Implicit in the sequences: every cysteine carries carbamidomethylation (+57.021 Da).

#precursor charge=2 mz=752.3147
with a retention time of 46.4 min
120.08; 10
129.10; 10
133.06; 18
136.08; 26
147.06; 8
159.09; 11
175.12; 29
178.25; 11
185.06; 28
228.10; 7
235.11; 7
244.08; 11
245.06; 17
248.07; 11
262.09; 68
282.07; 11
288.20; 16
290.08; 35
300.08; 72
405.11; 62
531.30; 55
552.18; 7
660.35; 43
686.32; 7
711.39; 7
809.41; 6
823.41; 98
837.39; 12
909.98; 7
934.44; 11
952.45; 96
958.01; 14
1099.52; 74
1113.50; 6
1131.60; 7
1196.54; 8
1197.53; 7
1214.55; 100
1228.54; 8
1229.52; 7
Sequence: unidentified
Neutral mass: 1502.615 Da

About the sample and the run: The sample analysed here came from Prevotella intermedia ATCC 25611 = DSM 20706. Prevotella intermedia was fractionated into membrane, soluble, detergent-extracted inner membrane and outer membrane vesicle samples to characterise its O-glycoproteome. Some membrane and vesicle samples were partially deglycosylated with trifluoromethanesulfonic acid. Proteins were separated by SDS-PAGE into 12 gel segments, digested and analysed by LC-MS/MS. The sample: strain: ATCC 25611. Digestion was done with trypsin. Instrument: Orbitrap Fusion Lumos.